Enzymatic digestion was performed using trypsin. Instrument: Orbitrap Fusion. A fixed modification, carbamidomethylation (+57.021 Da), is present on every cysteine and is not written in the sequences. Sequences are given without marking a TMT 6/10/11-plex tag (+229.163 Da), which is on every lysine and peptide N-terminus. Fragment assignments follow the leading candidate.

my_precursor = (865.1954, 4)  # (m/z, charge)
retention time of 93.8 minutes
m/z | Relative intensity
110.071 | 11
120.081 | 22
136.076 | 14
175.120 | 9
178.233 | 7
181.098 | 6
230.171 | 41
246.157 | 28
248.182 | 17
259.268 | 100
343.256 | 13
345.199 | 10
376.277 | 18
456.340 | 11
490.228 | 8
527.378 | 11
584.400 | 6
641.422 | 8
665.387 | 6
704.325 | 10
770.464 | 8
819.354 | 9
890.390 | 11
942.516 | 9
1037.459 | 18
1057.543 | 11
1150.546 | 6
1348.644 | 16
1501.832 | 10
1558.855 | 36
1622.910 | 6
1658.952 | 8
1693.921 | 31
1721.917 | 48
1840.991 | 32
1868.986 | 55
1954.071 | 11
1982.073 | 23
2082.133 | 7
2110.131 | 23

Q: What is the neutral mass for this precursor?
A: 3456.752 Da, calculated as (m/z − 1.00728) × 4.

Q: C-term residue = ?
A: Arginine (R).

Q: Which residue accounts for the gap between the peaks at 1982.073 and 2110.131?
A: It works out to 128.058, which fits glutamine (Q) (residue mass 128.059).

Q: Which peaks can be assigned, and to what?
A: 175.120 = y1+; 246.157 = y2+; 181.098 = y3++; 490.228 = y4+; 704.325 = y6+; 819.354 = y7+; 890.390 = y8+; 1037.459 = y9+; 1150.546 = y10+; 1348.644 = y12+; 343.256 = b1+; 456.340 = b2+; 527.378 = b3+; 584.400 = b4+; 641.422 = b5+; 770.464 = b6+; 942.516 = b8+; 1057.543 = b9+; 1501.832 = b11+; 1558.855 = b12+; 1721.917 = b13+; 1868.986 = b14+; 1982.073 = b15+; 2110.131 = b16+; 1693.921 = a13+; 1840.991 = a14+; 1954.071 = a15+; 2082.133 = a16+; 665.387 = internal SKGY; 120.081 = imm F; 136.076 = imm Y; 230.171 = whole tag

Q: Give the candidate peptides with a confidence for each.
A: {"LLAGGEGDDSKGYFIQPTIFADVDEN[Deamidated]AR": 0.98}